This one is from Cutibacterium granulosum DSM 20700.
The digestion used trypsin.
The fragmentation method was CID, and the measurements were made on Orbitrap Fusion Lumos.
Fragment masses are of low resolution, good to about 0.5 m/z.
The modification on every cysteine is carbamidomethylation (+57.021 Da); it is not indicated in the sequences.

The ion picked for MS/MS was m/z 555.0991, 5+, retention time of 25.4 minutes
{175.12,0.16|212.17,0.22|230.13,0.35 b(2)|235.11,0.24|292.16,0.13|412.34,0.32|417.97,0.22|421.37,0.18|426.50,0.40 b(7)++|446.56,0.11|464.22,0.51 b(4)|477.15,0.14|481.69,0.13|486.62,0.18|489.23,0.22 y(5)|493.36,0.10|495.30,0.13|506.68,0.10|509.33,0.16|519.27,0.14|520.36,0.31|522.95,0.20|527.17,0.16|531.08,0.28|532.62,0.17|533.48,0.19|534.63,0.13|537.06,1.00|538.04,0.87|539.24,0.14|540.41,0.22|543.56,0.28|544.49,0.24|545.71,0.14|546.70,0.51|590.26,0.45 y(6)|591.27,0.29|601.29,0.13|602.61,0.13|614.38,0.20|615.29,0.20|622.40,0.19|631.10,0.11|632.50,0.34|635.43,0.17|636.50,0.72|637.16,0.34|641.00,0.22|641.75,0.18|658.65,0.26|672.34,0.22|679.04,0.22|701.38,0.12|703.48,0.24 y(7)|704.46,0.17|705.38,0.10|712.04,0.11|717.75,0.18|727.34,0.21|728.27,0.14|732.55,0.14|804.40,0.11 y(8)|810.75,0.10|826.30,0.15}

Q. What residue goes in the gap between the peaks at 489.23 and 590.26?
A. Gap of 101.03 observed, consistent with residue mass 101.05 for threonine (T).

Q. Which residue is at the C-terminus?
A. Lysine, K.

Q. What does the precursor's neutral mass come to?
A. 2770.459 Da; that is (m/z − 1.00728) times 5.

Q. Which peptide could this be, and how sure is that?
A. TKPHCNIGTIGHIDHGKTTLTAAISK
Estimated probability: 0.99

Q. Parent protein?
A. Elongation factor Tu (tuf, U1G9Y4), residues 9 to 34.

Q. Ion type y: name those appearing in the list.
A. y5, y6, y7 and y8.

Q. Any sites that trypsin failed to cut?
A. Missed after K17; count 1.

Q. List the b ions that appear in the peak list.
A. b2, b4 and b7.